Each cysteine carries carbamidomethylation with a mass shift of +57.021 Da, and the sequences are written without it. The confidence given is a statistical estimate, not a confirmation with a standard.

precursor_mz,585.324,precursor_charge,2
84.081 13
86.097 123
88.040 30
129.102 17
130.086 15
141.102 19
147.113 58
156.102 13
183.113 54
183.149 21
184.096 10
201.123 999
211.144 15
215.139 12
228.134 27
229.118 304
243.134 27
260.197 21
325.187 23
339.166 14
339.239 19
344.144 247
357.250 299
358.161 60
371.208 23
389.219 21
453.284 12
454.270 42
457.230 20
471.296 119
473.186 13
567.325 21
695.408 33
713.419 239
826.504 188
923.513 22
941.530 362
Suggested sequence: DLDLEINPLK - almost certain, 99%
Calculated mass: 1168.6340 Da | Bonds covered: 7 of 9 | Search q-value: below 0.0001 | Protein: Ras-GAP domain-containing protein (SMACR_06397, A0A8S8ZC67) | Organism: Sordaria macrospora | Residues the ladder does not order: D1-L2, E5-I6
Peaks accounted for: 84.081: immonium K-NH3; 86.097: immonium L/I; 88.040: a1+; 129.102: y1-H2O+; 130.086: y1-NH3+; 147.113: y1+; 183.149: internal PL-CO; 201.123: a2+; 211.144: internal PL; 215.139: internal LE-CO; 228.134: internal IN; 229.118: b2+; 243.134: internal LE; 260.197: y2+; 325.187: internal INP; 339.239: y3-H2O+; 344.144: b3+; 357.250: y3+; 358.161: internal DLE; 453.284: y4-H2O+; 454.270: y4-NH3+; 457.230: b4+; 471.296: y4+; 695.408: y6-H2O+; 713.419: y6+; 826.504: y7+; 923.513: y8-H2O+; 941.530: y8+

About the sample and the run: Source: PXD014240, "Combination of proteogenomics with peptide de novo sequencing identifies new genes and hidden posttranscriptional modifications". Source organism: Sordaria macrospora. Experimental condition: strain: R19027 (wild type); genotype: wild type; genome: PRJNA391581; material: mycelium; time: 7 days; medium: BMM liquid medium; method: trypsin digestion, pH 8. The protein sample was treated with trypsin for digestion.